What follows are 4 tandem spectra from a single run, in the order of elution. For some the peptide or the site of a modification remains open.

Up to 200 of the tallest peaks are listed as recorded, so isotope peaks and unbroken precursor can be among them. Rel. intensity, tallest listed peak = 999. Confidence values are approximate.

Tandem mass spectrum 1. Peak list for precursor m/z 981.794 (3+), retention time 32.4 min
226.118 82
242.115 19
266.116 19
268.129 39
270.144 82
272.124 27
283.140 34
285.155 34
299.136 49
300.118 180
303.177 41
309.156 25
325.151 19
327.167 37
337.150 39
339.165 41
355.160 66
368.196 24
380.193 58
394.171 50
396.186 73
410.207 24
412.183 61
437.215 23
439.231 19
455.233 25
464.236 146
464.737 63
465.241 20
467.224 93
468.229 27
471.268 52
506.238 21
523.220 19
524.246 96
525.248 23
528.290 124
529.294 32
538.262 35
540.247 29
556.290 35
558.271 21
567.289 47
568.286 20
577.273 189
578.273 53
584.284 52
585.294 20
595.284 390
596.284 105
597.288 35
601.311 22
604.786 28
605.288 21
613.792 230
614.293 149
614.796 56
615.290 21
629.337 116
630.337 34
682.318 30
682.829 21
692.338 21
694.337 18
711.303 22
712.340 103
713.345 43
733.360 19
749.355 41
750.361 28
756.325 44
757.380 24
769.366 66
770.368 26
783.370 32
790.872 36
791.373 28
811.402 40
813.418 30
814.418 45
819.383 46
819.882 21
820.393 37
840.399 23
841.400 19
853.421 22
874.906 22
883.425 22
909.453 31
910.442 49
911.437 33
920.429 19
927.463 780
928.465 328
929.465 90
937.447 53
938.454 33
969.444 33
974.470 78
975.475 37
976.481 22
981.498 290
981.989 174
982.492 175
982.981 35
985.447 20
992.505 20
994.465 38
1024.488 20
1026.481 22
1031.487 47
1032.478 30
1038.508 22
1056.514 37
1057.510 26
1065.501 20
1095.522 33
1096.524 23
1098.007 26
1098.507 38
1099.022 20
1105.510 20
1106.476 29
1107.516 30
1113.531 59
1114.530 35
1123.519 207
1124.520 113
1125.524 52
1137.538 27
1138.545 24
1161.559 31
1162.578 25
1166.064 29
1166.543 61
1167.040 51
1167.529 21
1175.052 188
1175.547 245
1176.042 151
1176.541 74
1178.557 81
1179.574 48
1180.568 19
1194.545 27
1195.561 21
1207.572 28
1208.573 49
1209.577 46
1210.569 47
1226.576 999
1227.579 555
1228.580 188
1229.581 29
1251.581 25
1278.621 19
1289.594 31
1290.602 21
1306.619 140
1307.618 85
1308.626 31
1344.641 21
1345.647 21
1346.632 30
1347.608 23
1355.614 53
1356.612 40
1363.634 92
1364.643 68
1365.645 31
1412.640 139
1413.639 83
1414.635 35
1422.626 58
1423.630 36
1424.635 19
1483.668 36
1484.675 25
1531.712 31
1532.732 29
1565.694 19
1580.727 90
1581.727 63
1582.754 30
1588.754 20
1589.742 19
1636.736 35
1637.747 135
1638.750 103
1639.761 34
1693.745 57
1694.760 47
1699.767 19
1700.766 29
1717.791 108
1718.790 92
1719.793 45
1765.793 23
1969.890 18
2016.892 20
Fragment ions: 226.118 -> internal PQ, 242.115 -> internal P[Oxidation]GA, 268.129 -> b3, 283.140 -> internal GPQ, 299.136 -> internal P[Oxidation]GQ, 300.118 -> internal GEP[Oxidation], 303.177 -> y3, 325.151 -> b4, 327.167 -> internal TGPA, 339.165 -> internal PP[Oxidation]GA, 355.160 -> internal PAGE, 368.196 -> a5, 380.193 -> internal PGPQ, 396.186 -> b5, 437.215 -> internal PGPQG, 439.231 -> a6, 455.233 -> y10-H2O++, 464.236 -> y10++, 464.737 -> y10++ 13C, 465.241 -> y10++ 13C2, 467.224 -> b6, 468.229 -> b6 13C, 471.268 -> y5, 506.238 -> b7-H2O, 524.246 -> b7, 525.248 -> b7 13C, 528.290 -> y6, 529.294 -> y6 13C, 567.289 -> a8, 577.273 -> b8-H2O, 578.273 -> b8-H2O 13C, 584.284 -> internal PGPQGF, 595.284 -> b8, 596.284 -> b8 13C, 597.288 -> b8 13C2, 604.786 -> y13-H2O++, 605.288 -> y13-H2O++ 13C, 613.792 -> y13++, 614.293 -> y13++ 13C, 614.796 -> y13++ 13C2, 615.290 -> internal PQGFQG, 629.337 -> y7, 630.337 -> y7 13C, 692.338 -> b9, 749.355 -> b10, 750.361 -> b10 13C, 790.872 -> y17++, 791.373 -> y17++ 13C, 814.418 -> y9, 819.383 -> y18++, 819.882 -> y18++ 13C, 874.906 -> y19-NH3++, 909.453 -> y10-H2O, 910.442 -> y10-NH3, 911.437 -> y10-NH3 13C, 927.463 -> y10, 928.465 -> y10 13C, 929.465 -> y10 13C2, 974.470 -> b12, 975.475 -> b12 13C, 976.481 -> b12 13C2, 985.447 -> y21++, 1031.487 -> b13, 1038.508 -> y11-H2O, 1056.514 -> y11, 1057.510 -> y11 13C, 1095.522 -> y12-H2O, 1096.524 -> y12-H2O 13C, 1098.007 -> y23++, 1098.507 -> y23++ 13C, 1113.531 -> y12, 1114.530 -> y12 13C, 1166.543 -> y25-NH3++, 1167.040 -> y25-NH3++ 13C, 1175.052 -> y25++, 1175.547 -> y25++ 13C, 1176.042 -> y25++ 13C2, 1176.541 -> y25++ 13C3, 1178.557 -> b14, 1208.573 -> y13-H2O, 1209.577 -> y13-H2O 13C, 1210.569 -> y26++, 1226.576 -> y13, 1227.579 -> y13 13C, 1228.580 -> y13 13C2, 1229.581 -> y13 13C3, 1278.621 -> a15, 1289.594 -> b15-NH3, 1290.602 -> b15-NH3 13C, 1306.619 -> b15, 1307.618 -> b15 13C, 1308.626 -> b15 13C2, 1355.614 -> y14, 1356.612 -> y14 13C, 1363.634 -> b16, 1364.643 -> b16 13C, 1365.645 -> b16 13C2, 1412.640 -> y15, 1413.639 -> y15 13C, 1414.635 -> y15 13C2, 1483.668 -> y16, 1484.675 -> y16 13C, 1531.712 -> b18, 1580.727 -> y17, 1581.727 -> y17 13C, 1588.754 -> b19, 1637.747 -> y18, 1638.750 -> y18 13C, 1639.761 -> y18 13C2, 1699.767 -> b20-H2O, 1700.766 -> b20-NH3, 1717.791 -> b20, 1718.790 -> b20 13C, 1719.793 -> b20 13C2, 1765.793 -> y19, 1969.890 -> y21, 2016.892 -> b23
Likeliest peptide: GPP[Oxidation]GAAGAPGPQGFQGPAGEP[Oxidation]GEP[Oxidation]GQTGPAGAR
Posterior probability: 70%
Other contenders: none of these, probability 30%
Neutral mass: 2942.360 Da

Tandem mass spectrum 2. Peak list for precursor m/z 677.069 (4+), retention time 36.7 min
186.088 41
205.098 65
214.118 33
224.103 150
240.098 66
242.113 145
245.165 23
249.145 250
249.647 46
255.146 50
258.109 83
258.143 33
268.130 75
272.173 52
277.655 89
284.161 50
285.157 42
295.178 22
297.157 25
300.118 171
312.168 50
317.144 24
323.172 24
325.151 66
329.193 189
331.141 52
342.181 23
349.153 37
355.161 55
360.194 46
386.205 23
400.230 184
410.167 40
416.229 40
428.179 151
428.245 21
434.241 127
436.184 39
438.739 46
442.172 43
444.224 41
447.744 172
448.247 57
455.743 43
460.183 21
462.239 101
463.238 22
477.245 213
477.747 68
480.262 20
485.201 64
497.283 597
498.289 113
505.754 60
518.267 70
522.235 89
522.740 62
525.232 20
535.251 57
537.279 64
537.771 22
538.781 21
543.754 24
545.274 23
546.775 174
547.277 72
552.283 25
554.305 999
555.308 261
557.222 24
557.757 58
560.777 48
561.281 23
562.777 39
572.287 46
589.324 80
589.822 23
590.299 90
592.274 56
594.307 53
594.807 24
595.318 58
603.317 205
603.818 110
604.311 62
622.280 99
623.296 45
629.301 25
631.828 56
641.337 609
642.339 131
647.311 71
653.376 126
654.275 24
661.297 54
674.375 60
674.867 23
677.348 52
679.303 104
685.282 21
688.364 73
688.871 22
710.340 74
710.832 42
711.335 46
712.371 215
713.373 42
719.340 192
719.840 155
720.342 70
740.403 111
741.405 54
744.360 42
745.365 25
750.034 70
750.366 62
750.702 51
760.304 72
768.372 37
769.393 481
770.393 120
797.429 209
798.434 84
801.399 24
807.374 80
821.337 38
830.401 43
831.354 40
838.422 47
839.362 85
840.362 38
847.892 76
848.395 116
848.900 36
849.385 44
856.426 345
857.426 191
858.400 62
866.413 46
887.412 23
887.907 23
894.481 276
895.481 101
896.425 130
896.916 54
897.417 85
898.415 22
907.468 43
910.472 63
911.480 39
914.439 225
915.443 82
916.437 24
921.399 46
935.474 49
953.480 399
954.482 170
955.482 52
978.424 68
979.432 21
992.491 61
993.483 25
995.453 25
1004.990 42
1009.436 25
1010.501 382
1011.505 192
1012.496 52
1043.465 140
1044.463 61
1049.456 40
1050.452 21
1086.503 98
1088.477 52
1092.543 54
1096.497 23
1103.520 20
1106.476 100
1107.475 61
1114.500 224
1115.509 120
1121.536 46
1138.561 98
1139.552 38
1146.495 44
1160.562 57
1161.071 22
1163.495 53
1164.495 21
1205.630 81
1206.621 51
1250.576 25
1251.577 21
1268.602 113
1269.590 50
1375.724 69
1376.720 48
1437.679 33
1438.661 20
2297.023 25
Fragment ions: 186.088 -> internal QG, 205.098 -> b2, 224.103 -> internal GPS-H2O, 240.098 -> internal EQ-H2O, 242.113 -> internal GPS, 249.145 -> y5++, 249.647 -> y5++ 13C, 255.146 -> y2-NH3, 258.109 -> internal EQ, 258.143 -> internal SGL, 268.130 -> internal GPP[Oxidation], 272.173 -> y2, 277.655 -> y6++, 300.118 -> internal P[Oxidation]GE, 312.168 -> y3-NH3, 323.172 -> internal PAGP, 325.151 -> internal GPP[Oxidation]G, 329.193 -> y3, 331.141 -> b4-H2O, 349.153 -> b4, 355.161 -> internal PP[Oxidation]GS, 386.205 -> internal SGLQ, 400.230 -> y4, 428.179 -> internal P[Oxidation]GEQ, 434.241 -> a5, 444.224 -> b5-H2O, 462.239 -> b5, 463.238 -> b5 13C, 477.245 -> y11++, 477.747 -> y11++ 13C, 480.262 -> y5-NH3, 485.201 -> internal P[Oxidation]GEQG, 497.283 -> y5, 498.289 -> y5 13C, 505.754 -> y12++, 525.232 -> internal P[Oxidation]GPP[Oxidation]GS, 535.251 -> internal PP[Oxidation]GPP[Oxidation]G, 537.279 -> y6-NH3, 554.305 -> y6, 555.308 -> y6 13C, 557.222 -> internal P[Oxidation]GSP[Oxidation]GE, 560.777 -> y13-H2O++, 561.281 -> y13-H2O++ 13C, 572.287 -> b6-H2O, 590.299 -> b6, 629.301 -> b7-H2O, 641.337 -> y7, 642.339 -> y7 13C, 647.311 -> b7, 710.340 -> y16-H2O++, 710.832 -> y16-NH3++, 711.335 -> y16-NH3++ 13C, 712.371 -> y8, 713.373 -> y8 13C, 719.340 -> y16++, 719.840 -> y16++ 13C, 720.342 -> y16++ 13C2, 744.360 -> b8, 745.365 -> b8 13C, 769.393 -> y9, 770.393 -> y9 13C, 838.422 -> y10-H2O, 847.892 -> y19++, 848.395 -> y19++ 13C, 848.900 -> y19++ 13C2, 856.426 -> y10, 857.426 -> y10 13C, 887.412 -> y20-H2O++, 887.907 -> y20-H2O++ 13C, 896.425 -> y20++, 897.417 -> b10-NH3, 898.415 -> b10-NH3 13C, 914.439 -> b10, 915.443 -> b10 13C, 935.474 -> y11-H2O, 953.480 -> y11, 954.482 -> y11 13C, 955.482 -> y11 13C2, 992.491 -> y12-H2O, 1010.501 -> y12, 1011.505 -> y12 13C, 1121.536 -> y13-NH3, 1138.561 -> y13, 1250.576 -> b14-H2O, 1251.577 -> b14-H2O 13C, 1268.602 -> b14, 1437.679 -> y16, 1438.661 -> b16
Likeliest peptide: GFSGLQGPP[Oxidation]GPP[Oxidation]GSP[Oxidation]GEQGPSGASGPAGPR
Posterior probability: 65%
Other contenders: none of these, probability 35%
Neutral mass: 2704.247 Da

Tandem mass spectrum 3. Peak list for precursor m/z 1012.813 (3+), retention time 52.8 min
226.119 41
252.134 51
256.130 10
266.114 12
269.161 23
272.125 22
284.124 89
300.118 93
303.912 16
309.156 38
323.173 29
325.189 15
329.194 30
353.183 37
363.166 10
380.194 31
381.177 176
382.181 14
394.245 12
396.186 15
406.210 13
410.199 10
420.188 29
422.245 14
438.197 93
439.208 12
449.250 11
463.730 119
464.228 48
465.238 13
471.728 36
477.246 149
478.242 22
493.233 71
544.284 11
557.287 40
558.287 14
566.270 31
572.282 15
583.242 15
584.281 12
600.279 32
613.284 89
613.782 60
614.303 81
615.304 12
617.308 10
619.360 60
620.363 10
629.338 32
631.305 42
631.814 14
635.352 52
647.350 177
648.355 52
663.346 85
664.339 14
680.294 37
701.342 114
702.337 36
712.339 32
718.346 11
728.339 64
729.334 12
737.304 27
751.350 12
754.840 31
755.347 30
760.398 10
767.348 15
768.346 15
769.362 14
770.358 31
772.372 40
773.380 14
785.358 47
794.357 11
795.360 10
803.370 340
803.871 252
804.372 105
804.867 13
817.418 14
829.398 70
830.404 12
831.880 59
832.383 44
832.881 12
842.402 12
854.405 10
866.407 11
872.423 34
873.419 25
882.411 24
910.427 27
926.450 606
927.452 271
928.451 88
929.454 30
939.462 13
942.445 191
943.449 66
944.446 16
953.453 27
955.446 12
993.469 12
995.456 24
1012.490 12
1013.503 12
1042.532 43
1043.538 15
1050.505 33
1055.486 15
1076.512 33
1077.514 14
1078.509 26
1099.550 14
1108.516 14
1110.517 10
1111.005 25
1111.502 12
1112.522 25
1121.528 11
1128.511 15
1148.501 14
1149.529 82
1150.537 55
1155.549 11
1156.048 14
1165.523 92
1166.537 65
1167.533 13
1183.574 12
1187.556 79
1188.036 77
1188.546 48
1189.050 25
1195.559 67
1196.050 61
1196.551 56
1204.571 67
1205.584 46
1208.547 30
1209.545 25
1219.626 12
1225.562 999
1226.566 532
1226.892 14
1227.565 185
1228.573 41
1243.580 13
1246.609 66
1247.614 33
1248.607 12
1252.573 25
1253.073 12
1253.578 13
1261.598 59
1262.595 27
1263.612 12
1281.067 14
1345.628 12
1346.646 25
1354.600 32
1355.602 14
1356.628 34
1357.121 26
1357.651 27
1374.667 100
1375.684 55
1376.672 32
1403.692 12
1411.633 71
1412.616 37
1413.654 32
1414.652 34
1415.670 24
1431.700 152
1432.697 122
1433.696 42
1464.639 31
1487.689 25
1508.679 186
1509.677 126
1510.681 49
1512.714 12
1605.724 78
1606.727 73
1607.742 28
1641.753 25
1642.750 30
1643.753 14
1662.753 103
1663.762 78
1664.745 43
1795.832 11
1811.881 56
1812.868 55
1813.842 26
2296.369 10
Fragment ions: 226.119 -> internal PQ, 252.134 -> internal PGP, 266.114 -> internal PGE-H2O, 284.124 -> internal PGE, 300.118 -> internal GEP[Oxidation], 309.156 -> internal GPPG, 323.173 -> internal PPGA, 325.189 -> b4, 329.194 -> y3, 380.194 -> internal QGPP, 381.177 -> internal PPGE, 382.181 -> internal PPGE 13C, 394.245 -> a5, 396.186 -> internal P[Oxidation]GPQ, 406.210 -> internal PGPPG, 422.245 -> b5, 463.730 -> y10++, 464.228 -> y10++ 13C, 477.246 -> internal PGPPGA, 557.287 -> y5, 558.287 -> y5 13C, 600.279 -> internal P[Oxidation]GPQGF, 613.284 -> y13++, 613.782 -> y13++ 13C, 614.303 -> y6, 615.304 -> y6 13C, 619.360 -> a8, 620.363 -> a8 13C, 629.338 -> b8-H2O, 647.350 -> b8, 648.355 -> b8 13C, 701.342 -> y7, 754.840 -> y16++, 755.347 -> y16++ 13C, 760.398 -> b9, 772.372 -> y8, 773.380 -> y8 13C, 794.357 -> y17-H2O++, 803.370 -> y17++, 803.871 -> y17++ 13C, 804.372 -> y17++ 13C2, 804.867 -> y17++ 13C3, 817.418 -> b10, 829.398 -> y9, 830.404 -> y9 13C, 831.880 -> y18++, 832.383 -> y18++ 13C, 832.881 -> y18++ 13C2, 926.450 -> y10, 927.452 -> y10 13C, 928.451 -> y10 13C2, 929.454 -> y10 13C3, 1042.532 -> b12, 1043.538 -> b12 13C, 1055.486 -> y11, 1099.550 -> b13, 1110.517 -> y23++, 1112.522 -> y12, 1195.559 -> y25++, 1208.547 -> y13-NH3, 1209.545 -> y13-NH3 13C, 1225.562 -> y13, 1226.566 -> y13 13C, 1227.565 -> y13 13C2, 1228.573 -> y13 13C3, 1246.609 -> b14, 1247.614 -> b14 13C, 1248.607 -> b14 13C2, 1354.600 -> y14, 1355.602 -> y14 13C, 1356.628 -> y29++, 1357.121 -> y29++ 13C, 1357.651 -> b15-NH3, 1374.667 -> b15, 1411.633 -> y15, 1414.652 -> b16-NH3, 1431.700 -> b16, 1432.697 -> b16 13C, 1433.696 -> b16 13C2, 1508.679 -> y16, 1509.677 -> y16 13C, 1510.681 -> y16 13C2, 1605.724 -> y17, 1606.727 -> y17 13C, 1607.742 -> y17 13C2, 1662.753 -> y18, 1663.762 -> y18 13C, 1811.881 -> b20
Likeliest peptide: GLPGPPGAP[Oxidation]GPQGFQGPPGEP[Oxidation]GEPGASGPMGPR
Posterior probability: 65%
Other contenders: none of these, probability 35%
Neutral mass: 3035.417 Da

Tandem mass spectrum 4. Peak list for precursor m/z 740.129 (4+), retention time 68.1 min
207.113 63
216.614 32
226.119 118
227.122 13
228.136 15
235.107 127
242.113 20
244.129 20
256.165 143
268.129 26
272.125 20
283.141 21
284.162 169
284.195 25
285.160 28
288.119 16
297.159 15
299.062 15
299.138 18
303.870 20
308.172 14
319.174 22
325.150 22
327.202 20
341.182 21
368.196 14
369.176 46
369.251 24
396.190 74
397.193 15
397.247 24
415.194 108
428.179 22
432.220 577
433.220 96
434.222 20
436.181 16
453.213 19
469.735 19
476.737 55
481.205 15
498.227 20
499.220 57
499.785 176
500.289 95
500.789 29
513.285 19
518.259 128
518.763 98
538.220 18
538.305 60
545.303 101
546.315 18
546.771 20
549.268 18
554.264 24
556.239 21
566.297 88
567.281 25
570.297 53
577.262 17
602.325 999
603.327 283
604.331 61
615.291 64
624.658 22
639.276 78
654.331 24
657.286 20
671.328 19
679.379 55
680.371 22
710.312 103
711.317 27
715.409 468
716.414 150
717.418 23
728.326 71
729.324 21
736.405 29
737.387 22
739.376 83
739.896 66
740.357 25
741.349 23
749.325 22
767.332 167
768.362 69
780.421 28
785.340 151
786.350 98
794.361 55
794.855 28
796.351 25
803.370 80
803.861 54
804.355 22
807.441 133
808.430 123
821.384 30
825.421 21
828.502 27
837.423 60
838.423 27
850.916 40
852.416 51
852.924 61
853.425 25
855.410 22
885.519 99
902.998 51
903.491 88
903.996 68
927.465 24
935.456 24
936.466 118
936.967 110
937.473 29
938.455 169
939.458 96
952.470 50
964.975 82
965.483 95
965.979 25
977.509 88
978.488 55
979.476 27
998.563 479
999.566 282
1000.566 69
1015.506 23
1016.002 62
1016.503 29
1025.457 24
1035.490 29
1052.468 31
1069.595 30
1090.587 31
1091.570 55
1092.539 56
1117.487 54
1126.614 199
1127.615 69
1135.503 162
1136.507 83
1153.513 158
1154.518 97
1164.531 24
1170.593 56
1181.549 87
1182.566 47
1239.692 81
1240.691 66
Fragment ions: 216.614 -> y4++, 226.119 -> internal PQ, 227.122 -> internal PQ 13C, 242.113 -> b3, 268.129 -> internal GPP[Oxidation], 272.125 -> internal P[Oxidation]GT, 283.141 -> internal GPQ, 284.162 -> internal P[Oxidation]GI, 284.195 -> internal GLL, 299.138 -> b4, 319.174 -> y3, 325.150 -> internal GPP[Oxidation]G, 341.182 -> internal GLP[Oxidation]G, 369.176 -> internal PP[Oxidation]GT, 396.190 -> internal P[Oxidation]GPQ, 397.193 -> internal P[Oxidation]GPQ 13C, 397.247 -> internal P[Oxidation]GIL, 415.194 -> y4-NH3, 428.179 -> b5, 432.220 -> y4, 433.220 -> y4 13C, 434.222 -> y4 13C2, 453.213 -> internal P[Oxidation]GPQG, 481.205 -> b6-H2O, 499.220 -> b6, 499.785 -> y10++, 500.289 -> y10++ 13C, 500.789 -> y10++ 13C2, 538.220 -> b7-H2O, 545.303 -> y5, 556.239 -> b7, 566.297 -> internal P[Oxidation]GPQGL, 602.325 -> y6, 603.327 -> y6 13C, 604.331 -> y6 13C2, 639.276 -> b8-H2O, 657.286 -> b8, 710.312 -> b9-H2O, 711.317 -> b9-H2O 13C, 715.409 -> y7, 716.414 -> y7 13C, 717.418 -> y7 13C2, 728.326 -> b9, 729.324 -> b9 13C, 767.332 -> b10-H2O, 785.340 -> b10, 786.350 -> b10 13C, 828.502 -> y8, 885.519 -> y9, 902.998 -> y19++, 998.563 -> y10, 999.566 -> y10 13C, 1000.566 -> y10 13C2, 1052.468 -> b13, 1069.595 -> y11, 1126.614 -> y12, 1127.615 -> y12 13C, 1135.503 -> b14-H2O, 1136.507 -> b14-H2O 13C, 1153.513 -> b14, 1154.518 -> b14 13C, 1239.692 -> y13, 1240.691 -> y13 13C
Likeliest peptide: GPSGEAGTAGPP[Oxidation]GTP[Oxidation]GPQGLLGAP[Oxidation]GILGLP[Oxidation]GSR
Posterior probability: 65%
Other contenders: none of these, probability 35%
Neutral mass: 2956.487 Da

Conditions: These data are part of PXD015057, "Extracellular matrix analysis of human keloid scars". Sampled organism(s): Homo sapiens. Recorded for this sample: material: dermis (de-epithelialized skin); extract: 4 M guanidine hydrochloride (integral ECM fraction). enzyme=trypsin. Measured on Q Exactive.